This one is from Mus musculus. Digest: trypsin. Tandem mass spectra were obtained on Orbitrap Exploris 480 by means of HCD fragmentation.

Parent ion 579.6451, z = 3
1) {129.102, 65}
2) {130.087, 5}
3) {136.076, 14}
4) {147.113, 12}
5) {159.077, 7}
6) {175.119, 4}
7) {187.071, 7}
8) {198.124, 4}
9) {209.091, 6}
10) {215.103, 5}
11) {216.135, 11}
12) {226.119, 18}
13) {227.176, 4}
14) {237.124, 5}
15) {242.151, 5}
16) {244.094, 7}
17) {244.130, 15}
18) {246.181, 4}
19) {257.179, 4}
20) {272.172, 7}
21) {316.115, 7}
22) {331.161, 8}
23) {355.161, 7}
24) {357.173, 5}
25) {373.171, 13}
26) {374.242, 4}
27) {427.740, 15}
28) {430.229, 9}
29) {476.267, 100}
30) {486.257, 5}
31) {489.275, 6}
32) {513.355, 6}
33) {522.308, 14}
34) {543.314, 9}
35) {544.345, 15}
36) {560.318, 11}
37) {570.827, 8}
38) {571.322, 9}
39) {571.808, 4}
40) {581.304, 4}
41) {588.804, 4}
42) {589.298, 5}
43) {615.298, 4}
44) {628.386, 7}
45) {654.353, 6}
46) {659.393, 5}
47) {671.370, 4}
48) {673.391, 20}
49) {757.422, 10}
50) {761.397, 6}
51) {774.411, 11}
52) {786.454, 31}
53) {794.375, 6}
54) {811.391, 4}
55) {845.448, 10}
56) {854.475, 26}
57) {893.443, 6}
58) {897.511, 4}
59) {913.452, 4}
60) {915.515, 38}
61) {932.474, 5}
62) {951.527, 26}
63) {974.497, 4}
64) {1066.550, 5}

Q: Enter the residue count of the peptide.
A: Length: 15 residues.

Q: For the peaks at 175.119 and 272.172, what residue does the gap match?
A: The spacing comes out at 97.053. That corresponds to proline (P), residue mass 97.053.

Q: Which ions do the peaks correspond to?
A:
- 175.119: y_1
- 198.124: b_2-H2O
- 216.135: b_2
- 257.179: y_4^2+
- 272.172: y_2
- 331.161: b_3
- 427.740: y_7^2+
- 430.229: b_4
- 476.267: y_8^2+
- 513.355: y_4
- 543.314: b_5
- 588.804: y_10-H2O^2+
- 589.298: y_10-NH3^2+
- 654.353: y_11^2+
- 671.370: b_6
- 757.422: y_6
- 761.397: y_13^2+
- 854.475: y_7
- 951.527: y_8
- 1066.550: y_9

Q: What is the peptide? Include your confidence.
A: SKDVIQDPPEDLKPR
Chance of being right: 99%
Likely also present: DKELEGLQVK (2+, m/z 579.82): y_1 147.113, b_2 244.130, y_2 246.181, b_3 373.171, y_3 374.242, b_4 486.257, y_5 544.345, b_5 615.298, y_6 673.391, y_8 915.515